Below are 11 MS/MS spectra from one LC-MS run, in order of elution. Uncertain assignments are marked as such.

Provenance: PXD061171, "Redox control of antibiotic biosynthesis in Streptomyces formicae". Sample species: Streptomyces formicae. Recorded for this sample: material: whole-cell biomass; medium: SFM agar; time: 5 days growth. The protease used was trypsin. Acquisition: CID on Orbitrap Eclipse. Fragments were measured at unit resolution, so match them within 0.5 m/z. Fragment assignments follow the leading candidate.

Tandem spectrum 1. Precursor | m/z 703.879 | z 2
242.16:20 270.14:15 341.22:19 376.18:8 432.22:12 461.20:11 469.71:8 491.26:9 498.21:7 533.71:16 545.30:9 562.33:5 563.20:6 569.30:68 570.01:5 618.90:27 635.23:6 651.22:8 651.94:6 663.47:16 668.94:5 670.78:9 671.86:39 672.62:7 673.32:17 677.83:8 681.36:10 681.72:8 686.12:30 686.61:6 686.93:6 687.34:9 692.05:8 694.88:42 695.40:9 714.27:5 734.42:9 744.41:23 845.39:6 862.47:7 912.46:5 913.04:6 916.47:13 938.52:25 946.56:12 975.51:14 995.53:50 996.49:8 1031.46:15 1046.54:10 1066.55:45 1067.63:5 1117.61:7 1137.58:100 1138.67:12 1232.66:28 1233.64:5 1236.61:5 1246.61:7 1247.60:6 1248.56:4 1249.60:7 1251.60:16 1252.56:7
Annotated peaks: none
Possible peptides: not identified

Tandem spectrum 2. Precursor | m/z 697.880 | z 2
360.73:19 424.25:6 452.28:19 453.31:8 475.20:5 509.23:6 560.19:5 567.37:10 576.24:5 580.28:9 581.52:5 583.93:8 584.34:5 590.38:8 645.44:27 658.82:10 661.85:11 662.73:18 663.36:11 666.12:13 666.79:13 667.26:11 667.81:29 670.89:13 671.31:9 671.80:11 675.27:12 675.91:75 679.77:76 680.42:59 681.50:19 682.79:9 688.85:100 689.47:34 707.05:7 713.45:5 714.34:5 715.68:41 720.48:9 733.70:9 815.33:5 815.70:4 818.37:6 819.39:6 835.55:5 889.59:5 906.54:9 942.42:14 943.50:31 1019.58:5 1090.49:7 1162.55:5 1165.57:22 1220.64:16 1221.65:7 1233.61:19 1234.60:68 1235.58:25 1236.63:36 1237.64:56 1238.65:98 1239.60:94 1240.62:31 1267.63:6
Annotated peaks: y(4) (475.20); y(5) (576.24); y(6) (713.45); y(9) (942.42); b(1) (452.28); b(2) (509.23); b(3) (580.28); b(5) (818.37); b(4)-H2O (663.36); a(1) (424.25); p-H2O++ (688.85); b(1) isotope (453.31)
Possible peptides: {"(tmtpro)-FGATHTVNSR with an M+1 precursor": "favoured"}

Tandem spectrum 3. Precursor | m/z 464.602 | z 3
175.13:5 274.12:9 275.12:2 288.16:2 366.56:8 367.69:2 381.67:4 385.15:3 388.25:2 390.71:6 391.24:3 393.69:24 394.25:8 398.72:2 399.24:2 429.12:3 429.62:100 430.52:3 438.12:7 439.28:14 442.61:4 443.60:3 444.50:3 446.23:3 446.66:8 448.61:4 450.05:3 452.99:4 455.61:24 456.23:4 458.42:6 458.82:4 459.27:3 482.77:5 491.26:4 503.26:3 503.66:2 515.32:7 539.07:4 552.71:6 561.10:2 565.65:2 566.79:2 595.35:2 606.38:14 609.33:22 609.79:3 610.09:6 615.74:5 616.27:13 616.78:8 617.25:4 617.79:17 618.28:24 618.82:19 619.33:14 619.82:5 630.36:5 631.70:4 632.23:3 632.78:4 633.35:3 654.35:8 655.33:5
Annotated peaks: y(1) (175.13); y(2) (288.16); y(4) (515.32); y(5) (630.36); y(6)++ (393.69); b(2) (491.26); b(3) (606.38); b(5)++ (439.28); b(8)++ (609.33)
Possible peptides: {"(tmtpro)-SVDRDQVLR": "probable"}
Bonds covered: 6 of 8 | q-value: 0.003 | Protein: Transcriptional regulator PqrA, TetR family (KY5_1355c, A0A291Q4C9) | Position in protein: 2-10 | Species: Streptomyces formicae | Order taken from the database: S1-V2, Q6-V7

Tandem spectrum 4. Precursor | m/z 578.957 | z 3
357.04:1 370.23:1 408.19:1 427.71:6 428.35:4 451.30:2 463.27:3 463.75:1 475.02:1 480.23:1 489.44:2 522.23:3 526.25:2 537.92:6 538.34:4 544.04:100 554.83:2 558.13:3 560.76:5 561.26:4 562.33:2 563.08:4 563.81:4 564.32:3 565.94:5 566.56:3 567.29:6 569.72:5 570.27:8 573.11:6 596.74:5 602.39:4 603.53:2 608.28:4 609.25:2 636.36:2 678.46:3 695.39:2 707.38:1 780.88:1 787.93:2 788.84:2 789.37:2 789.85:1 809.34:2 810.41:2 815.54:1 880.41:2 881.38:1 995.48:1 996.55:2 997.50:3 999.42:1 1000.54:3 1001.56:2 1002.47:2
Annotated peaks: none
Possible peptides: unidentified

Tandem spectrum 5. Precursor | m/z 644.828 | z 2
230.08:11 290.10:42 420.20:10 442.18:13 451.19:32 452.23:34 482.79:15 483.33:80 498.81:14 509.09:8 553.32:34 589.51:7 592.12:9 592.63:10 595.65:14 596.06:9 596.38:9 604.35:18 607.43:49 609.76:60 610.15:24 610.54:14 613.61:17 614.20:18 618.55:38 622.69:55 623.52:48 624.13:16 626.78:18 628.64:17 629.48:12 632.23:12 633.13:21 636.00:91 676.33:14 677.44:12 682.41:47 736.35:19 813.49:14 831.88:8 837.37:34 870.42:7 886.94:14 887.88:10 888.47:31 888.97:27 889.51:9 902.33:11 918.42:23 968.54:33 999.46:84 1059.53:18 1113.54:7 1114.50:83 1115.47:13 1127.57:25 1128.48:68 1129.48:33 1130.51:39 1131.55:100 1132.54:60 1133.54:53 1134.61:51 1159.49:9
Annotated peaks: y(2) (290.10); y(6) (736.35); y(7) (837.37); b(1) (452.23); b(2) (553.32); b(4) (813.49); b(5) (870.42); b(6) (999.46); b(7) (1114.50); p-H2O++ (636.00); b(7) isotope (1115.47)
Possible peptides: {"(tmtpro)-FTPYGEDR": "favoured"}

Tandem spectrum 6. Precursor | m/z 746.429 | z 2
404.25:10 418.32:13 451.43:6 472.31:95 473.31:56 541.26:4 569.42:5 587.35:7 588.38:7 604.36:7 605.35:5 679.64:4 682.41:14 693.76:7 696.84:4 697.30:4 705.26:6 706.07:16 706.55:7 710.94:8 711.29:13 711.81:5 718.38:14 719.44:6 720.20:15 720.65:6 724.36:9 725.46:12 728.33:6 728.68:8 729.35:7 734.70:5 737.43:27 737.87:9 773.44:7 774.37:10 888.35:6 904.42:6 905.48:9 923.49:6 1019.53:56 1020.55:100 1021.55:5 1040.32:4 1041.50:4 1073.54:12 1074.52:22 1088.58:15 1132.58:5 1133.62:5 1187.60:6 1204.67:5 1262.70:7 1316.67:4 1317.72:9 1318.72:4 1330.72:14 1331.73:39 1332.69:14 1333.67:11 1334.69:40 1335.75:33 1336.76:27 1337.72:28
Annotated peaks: none
Possible peptides: not identified

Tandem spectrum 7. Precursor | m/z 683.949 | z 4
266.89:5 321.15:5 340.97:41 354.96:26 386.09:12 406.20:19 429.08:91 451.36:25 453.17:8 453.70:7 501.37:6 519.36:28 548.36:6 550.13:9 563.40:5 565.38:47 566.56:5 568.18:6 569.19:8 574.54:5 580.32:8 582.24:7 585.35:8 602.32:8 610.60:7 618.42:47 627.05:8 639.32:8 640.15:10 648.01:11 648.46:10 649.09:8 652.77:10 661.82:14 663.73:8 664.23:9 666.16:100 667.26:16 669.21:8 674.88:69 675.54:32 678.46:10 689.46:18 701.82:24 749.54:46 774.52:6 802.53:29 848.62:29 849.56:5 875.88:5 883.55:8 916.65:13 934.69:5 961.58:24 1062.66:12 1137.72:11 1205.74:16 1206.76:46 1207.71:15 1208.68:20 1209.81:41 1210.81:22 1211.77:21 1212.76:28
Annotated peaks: none
Possible peptides: no confident match

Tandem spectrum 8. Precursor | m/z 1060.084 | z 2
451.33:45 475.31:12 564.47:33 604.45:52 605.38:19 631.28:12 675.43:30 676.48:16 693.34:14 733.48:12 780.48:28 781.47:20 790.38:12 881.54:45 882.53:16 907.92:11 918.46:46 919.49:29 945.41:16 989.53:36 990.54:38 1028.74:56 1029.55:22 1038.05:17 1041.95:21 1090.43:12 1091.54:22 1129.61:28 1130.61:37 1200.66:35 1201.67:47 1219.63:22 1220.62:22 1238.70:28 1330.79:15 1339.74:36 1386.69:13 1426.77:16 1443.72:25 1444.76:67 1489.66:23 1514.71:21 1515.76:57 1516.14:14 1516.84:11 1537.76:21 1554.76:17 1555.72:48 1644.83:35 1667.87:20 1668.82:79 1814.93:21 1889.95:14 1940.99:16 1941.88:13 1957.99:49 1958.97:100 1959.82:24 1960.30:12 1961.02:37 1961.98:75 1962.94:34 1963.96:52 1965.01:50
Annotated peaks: none
Possible peptides: unknown

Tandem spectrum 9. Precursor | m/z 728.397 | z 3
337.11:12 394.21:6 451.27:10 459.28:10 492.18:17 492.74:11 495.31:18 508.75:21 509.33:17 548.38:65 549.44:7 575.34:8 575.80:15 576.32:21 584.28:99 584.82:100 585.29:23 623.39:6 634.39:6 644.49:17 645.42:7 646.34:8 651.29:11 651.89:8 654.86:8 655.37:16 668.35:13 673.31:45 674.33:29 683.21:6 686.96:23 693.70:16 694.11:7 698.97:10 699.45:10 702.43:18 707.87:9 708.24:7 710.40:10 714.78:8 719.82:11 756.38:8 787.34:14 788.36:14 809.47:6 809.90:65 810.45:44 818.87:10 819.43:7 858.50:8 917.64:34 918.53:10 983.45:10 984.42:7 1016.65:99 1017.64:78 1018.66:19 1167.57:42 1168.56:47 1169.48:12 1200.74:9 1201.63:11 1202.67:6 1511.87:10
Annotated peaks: y(5) (576.32); y(6) (673.31); y(6)++ (337.11); y(7) (787.34); y(7)++ (394.21); y(9) (983.45); y(9)++ (492.18); y(11) (1167.57); y(11)++ (584.28); y(14)++ (719.82); b(3) (644.49); b(6) (917.64); b(6)++ (459.28); b(7) (1016.65); b(9) (1200.74); b(11)++ (698.97); b(12)++ (756.38); y(6)-H2O (655.37); y(11)-H2O++ (575.34); b(3) isotope (645.42); b(6) isotope (918.53); y(9) isotope (984.42); b(7) isotope (1017.64)
Possible peptides: {"(tmtpro)-ILLTGDVPSPVNPPSGC(cam)R": "probable"}
Bonds covered: 8 of 17 | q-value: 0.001 | Protein: Oligopeptide transport ATP-binding protein OppF (KY5_5219c, A0A291QFE3) | Position in protein: 278-295 | Species: Streptomyces formicae | Order taken from the database: I1-L3, G5-D6, P8-S9, P10-V11, P14-R18

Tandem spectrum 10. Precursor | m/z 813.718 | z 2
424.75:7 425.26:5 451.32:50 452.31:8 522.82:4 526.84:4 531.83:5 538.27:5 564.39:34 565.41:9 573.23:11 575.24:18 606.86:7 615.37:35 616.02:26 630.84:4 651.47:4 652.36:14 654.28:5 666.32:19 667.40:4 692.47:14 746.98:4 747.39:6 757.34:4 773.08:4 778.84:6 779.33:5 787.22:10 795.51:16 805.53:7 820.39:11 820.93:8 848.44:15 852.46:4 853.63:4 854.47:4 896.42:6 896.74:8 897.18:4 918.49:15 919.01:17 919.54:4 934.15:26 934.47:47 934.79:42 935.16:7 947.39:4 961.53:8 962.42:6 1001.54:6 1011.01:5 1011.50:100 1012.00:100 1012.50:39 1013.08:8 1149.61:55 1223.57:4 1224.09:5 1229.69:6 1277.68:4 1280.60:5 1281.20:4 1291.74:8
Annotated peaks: none
Possible peptides: unknown

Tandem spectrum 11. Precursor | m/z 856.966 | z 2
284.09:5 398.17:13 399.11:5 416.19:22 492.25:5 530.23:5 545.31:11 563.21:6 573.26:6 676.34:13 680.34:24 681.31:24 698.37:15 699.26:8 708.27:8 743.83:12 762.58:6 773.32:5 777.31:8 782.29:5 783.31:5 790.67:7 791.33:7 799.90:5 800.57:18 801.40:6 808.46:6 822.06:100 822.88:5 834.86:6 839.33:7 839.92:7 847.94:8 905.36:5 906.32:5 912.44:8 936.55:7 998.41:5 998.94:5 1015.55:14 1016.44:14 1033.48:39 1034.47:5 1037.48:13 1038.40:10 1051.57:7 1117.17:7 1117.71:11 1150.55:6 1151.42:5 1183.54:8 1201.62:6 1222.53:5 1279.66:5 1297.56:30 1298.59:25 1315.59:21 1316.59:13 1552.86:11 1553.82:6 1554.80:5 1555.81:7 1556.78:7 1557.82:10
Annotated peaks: none
Possible peptides: unassigned